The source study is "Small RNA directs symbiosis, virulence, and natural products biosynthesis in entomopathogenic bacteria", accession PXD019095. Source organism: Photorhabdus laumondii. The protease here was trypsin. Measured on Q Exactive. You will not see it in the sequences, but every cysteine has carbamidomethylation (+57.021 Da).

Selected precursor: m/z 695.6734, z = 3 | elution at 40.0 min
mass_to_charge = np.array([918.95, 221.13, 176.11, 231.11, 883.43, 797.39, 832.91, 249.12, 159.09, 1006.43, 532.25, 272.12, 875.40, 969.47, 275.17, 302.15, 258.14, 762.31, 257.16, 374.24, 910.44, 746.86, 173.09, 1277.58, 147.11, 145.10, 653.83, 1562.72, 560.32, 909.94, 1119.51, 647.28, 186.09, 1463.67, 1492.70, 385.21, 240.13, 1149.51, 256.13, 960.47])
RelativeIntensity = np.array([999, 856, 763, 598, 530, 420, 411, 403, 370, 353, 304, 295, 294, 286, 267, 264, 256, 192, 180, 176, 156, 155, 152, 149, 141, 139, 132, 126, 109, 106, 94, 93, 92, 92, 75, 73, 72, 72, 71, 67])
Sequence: FTATATADREGFEQWVQK - confident
PTMs: none
Elemental formula: C93H137N25O30
Calculated mass: 2083.9963 Da
Matched intensity: 69%
Bond coverage: 11 of 17
Species: Photorhabdus laumondii
Measured neutral mass: 2083.998 Da
Order not shown by the fragments: A7-D8, R9-Q14
Peak labels:
ion	m/z
int(TA-CO)	145.10
y1	147.11
W immonium	159.09
int(TA)	173.09
a2	221.13
b2-H2O	231.11
b2	249.12
y2-H2O	257.16
y2-NH3	258.14
y2	275.17
b3-H2O	302.15
y3	374.24
y4	560.32
y10++	653.83
y12++	746.86
y13++	797.39
y14++	832.91
y15++	883.43
y16-H2O++	909.94
y16-NH3++	910.44
y16++	918.95
y17-H2O++	960.47
y17++	969.47
Further peaks fit a co-eluting peptide: AAEIMLDDPEMR (2+), giving b3 272.12, b4 385.21, y4 532.25, y5 647.28, y6 762.31, y7 875.40, y8 1006.43, y9 1119.51